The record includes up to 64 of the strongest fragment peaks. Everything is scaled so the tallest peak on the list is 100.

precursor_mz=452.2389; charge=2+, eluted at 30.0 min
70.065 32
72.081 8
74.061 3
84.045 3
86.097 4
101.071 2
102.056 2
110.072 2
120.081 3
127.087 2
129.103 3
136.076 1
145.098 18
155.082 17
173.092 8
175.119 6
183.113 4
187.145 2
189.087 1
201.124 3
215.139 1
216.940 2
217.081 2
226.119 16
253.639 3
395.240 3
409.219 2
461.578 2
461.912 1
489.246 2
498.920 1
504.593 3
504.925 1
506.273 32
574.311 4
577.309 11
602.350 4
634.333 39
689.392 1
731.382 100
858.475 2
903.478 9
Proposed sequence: TAPGAPAYR
Confidence: very strong
Mods: none | Formula: C40H62N12O12 | Explained intensity: 80% | Bonds covered: 6 of 8 | Source protein: Unconventional myosin-Va (MYO5A, Q9Y4I1) | Taxon: Homo sapiens | Precursor neutral mass: 902.463 Da | Stretches of unproven order: T1-A2, A7-Y8
Explained peaks: 175.119 (y1), 409.219 (y3), 506.273 (y4), 253.639 (y4^2+), 577.309 (y5), 634.333 (y6), 731.382 (y7), 173.092 (b2), 489.246 (y4-NH3), 155.082 (b2-H2O), 74.061 (a1), 145.098 (a2), 226.119 (int APG), 70.065 (immonium P), 136.076 (immonium Y)

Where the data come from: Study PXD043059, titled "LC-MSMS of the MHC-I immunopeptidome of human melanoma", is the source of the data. Species of origin: Homo sapiens. Sample details: extract: MHC class I immunoprecipitated peptides. Digestion protocol: none (no protease). MS instrument: orbitrap.